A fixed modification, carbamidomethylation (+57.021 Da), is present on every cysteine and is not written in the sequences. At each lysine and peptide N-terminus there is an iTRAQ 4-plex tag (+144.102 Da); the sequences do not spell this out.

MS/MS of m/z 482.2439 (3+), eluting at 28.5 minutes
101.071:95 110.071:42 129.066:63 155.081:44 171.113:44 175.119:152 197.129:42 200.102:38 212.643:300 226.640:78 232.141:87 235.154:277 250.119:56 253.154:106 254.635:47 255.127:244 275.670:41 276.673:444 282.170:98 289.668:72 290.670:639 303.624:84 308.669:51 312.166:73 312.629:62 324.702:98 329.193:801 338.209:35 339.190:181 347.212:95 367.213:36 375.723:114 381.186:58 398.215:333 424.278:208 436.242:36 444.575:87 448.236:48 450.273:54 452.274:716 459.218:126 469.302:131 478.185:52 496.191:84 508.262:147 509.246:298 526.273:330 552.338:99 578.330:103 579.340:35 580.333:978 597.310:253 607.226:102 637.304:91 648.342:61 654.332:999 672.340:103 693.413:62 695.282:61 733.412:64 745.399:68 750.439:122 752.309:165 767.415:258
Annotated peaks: 175.119 (y1), 232.141 (y2), 329.193 (y3), 496.191 (y4), 312.629 (y5^2), 695.282 (y6), 752.309 (y7), 282.170 (b1), 339.190 (b2), 452.274 (b3), 226.640 (b3^2), 580.333 (b4), 290.670 (b4^2), 693.413 (b5), 347.212 (b5^2), 750.439 (b6), 375.723 (b6^2), 312.166 (y3-17), 398.215 (y4-98), 478.185 (y4-18), 526.273 (y5-98), 607.226 (y5-17), 303.624 (y5-18^2), 597.310 (y6-98), 654.332 (y7-98), 767.415 (y8-98), 338.209 (b5-18^2), 733.412 (b6-17), 367.213 (b6-17^2), 424.278 (a3), 552.338 (a4), 129.066 (int(GA)), 155.081 (int(PG)), 171.113 (int(GL)), 200.102 (int(AQ)), 101.071 (imm(Q)), 110.071 (imm(H))
Proposed peptide: HGLQLGAQS[Phospho]PGR (99%)
Chemical formula: C55[13C]3H98N20[15N]O20P
Theoretical neutral mass: 1443.7106 Da
Precursor error: -0.5 ppm
Protein: Zinc finger protein 687 (ZNF687, Q8N1G0)
Stretches of unproven order: none

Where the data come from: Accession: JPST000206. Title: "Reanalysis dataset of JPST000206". In terms of species, the sample is from Homo sapiens. Sample details: strain: HCT116; material: cells; extract: IMAC phosphopeptide enrichment; itraq mix: metastatic clone (116, 117) and non-metastatic parent clone (114, 115). Digested with trypsin. MS used: LTQ Orbitrap Velos.